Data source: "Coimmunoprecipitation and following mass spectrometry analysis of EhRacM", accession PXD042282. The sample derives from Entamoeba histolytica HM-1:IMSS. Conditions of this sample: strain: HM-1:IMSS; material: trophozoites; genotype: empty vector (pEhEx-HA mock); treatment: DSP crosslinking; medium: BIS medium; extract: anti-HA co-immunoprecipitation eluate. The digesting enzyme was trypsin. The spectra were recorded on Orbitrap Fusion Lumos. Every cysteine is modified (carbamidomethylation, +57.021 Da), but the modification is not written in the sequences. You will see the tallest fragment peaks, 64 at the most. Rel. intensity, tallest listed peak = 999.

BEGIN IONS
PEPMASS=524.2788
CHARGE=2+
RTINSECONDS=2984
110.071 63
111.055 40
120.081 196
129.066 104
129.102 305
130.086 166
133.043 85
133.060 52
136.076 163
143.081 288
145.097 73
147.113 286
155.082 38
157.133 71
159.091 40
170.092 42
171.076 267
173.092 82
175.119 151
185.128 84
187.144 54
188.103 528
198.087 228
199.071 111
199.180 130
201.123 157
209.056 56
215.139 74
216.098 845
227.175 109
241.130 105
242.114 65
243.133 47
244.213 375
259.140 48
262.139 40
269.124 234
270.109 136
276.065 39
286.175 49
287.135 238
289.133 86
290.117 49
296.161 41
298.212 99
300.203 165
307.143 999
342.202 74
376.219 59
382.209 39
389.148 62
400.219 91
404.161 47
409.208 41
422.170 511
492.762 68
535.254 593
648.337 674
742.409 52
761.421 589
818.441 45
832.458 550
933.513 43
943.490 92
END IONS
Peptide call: NTALLLDCK
Probability correct: 99%
Competing matches: none
Precursor mass error: +0.0 ppm | Share of listed intensity explained: 74% | Cleavages seen: 8 of 8 | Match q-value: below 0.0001 | Protein: Galactokinase, putative (EHI_094100, C4LYJ7) | Taxon: Entamoeba histolytica | Measured neutral mass: 1046.543 Da | Order not fixed by the main ion series: none
Peak identities: y(1)-18 (129.102), y(1)-17 (130.086), imm(C(cam)) (133.043), internal TA-28 (145.097), y(1) (147.113), internal TA-18 (155.082), internal AL-28 (157.133), internal TA (173.092), internal AL (185.128), a(2) (188.103), b(2)-18 (198.087), b(2)-17 (199.071), internal LL-28 (199.180), b(2) (216.098), internal LL (227.175), a(3) (259.140), b(3)-18 (269.124), b(3)-17 (270.109), internal DC (276.065), internal TAL (286.175), b(3) (287.135), y(2)-18 (289.133), y(2)-17 (290.117), internal ALL (298.212), y(2) (307.143), internal LLD (342.202), b(4)-18 (382.209), internal LDC (389.148), b(4) (400.219), y(3)-18 (404.161), y(3) (422.170), y(4) (535.254), y(5) (648.337), y(6) (761.421), y(7) (832.458), y(8) (933.513)